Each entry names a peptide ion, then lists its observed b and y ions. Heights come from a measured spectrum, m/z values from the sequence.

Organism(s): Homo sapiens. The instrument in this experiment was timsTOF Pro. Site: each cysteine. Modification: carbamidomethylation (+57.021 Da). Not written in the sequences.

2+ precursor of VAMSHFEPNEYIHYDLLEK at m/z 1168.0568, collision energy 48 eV
<peaks>
502.324 -> I=54 <y4>
526.244 -> I=100 <b5>
673.313 -> I=45 <b6>
802.355 -> I=47 <b7>
917.473 -> I=46 <y7>
1013.451 -> I=29 <b9>
1142.494 -> I=30 <b10>
1322.663 -> I=46 <y10>
1418.641 -> I=9 <b12>
1533.758 -> I=36 <y12>
</peaks>

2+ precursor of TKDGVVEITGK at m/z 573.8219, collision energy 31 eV
<peaks>
305.182 -> I=20 <y3>
345.177 -> I=4 <b3>
402.198 -> I=25 <b4>
418.266 -> I=24 <y4>
501.267 -> I=18 <b5>
547.309 -> I=22 <y5>
600.335 -> I=13 <b6>
646.377 -> I=26 <y6>
729.378 -> I=6 <b7>
745.445 -> I=24 <y7>
802.467 -> I=21 <y8>
842.462 -> I=12 <b8>
917.494 -> I=100 <y9>
943.509 -> I=10 <b9>
1045.589 -> I=10 <y10>
</peaks>

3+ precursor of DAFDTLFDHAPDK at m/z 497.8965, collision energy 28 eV
<peaks>
334.140 -> I=36 <b3>
359.193 -> I=50 <y3>
430.230 -> I=81 <y4>
522.261 -> I=100 <y9²⁺>
567.289 -> I=60 <y5>
579.775 -> I=76 <y10²⁺>
682.315 -> I=50 <y6>
810.367 -> I=40 <b7>
829.384 -> I=55 <y7>
942.468 -> I=79 <y8>
</peaks>

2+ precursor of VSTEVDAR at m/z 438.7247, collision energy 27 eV
<peaks>
246.156 -> I=29 <y2>
288.155 -> I=4 <b3>
361.183 -> I=20 <y3>
417.198 -> I=5 <b4>
460.251 -> I=49 <y4>
589.294 -> I=40 <y5>
631.293 -> I=3 <b6>
690.342 -> I=78 <y6>
777.374 -> I=100 <y7>
</peaks>

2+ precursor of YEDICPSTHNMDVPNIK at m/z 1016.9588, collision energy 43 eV
<peaks>
293.113 -> I=65 <b2>
408.140 -> I=70 <b3>
471.293 -> I=100 <y4>
521.224 -> I=79 <b4>
570.361 -> I=45 <y5>
681.255 -> I=40 <b5>
930.471 -> I=53 <y8>
1067.530 -> I=39 <y9>
1103.446 -> I=21 <b9>
1217.489 -> I=17 <b10>
</peaks>